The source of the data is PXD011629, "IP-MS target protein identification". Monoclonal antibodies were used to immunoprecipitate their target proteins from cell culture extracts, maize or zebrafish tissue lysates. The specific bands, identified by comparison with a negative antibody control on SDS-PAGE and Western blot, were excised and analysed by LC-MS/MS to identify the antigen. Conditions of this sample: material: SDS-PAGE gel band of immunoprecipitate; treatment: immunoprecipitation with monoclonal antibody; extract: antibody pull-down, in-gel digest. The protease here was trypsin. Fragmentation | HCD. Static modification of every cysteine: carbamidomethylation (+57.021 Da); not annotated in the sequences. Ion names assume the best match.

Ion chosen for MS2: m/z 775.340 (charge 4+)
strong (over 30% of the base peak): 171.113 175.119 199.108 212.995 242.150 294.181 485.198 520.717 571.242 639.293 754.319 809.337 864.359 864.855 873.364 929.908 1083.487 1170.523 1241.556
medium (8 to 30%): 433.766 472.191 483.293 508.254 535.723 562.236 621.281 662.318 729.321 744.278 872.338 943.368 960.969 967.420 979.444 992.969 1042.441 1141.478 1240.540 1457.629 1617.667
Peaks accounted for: y1 +R (175.12) | y4 +FAD (508.25) | y5 +M (639.29) | y6 +D (754.32) | y9 +SNK (1083.49) | y10 +S (1170.52) | y11 +A (1241.56) | y11^2 (621.28) | y13 +SE (1457.63) | y13^2 (729.32) | y14 +C (1617.67) | y14^2 (809.34) | y15^2 +Q (873.36) | y16^2 +L (929.91) | y17^2 +V (979.44) | y25^3 (967.42) | b2 +TP (199.11) | b9^2 (535.72) | b10 +A (1141.48) | b10^2 (571.24) | b11 +V (1240.54) | y15-17^2 (864.86) | b10-18^2 (562.24) | a2 (171.11) | internal LQ (242.15) | internal PFSHCD (744.28)
Interpretation: TPPFSHCDQAVLQCSEASSNKDMFADR
P(correct): 99%
PTMs: only the fixed ones; Molecular formula: C128H196N38O46S3; Theoretical neutral mass: 3097.3328 Da; Bonds covered: 14 of 26; From protein: A-kinase anchor protein 11 (AKAP11, Q9UKA4); Location: 915-941; Observed mass: 3097.331 Da; Order not shown by the fragments: T1-P2, P3-Q9, S15-E16, S19-K21, F24-D26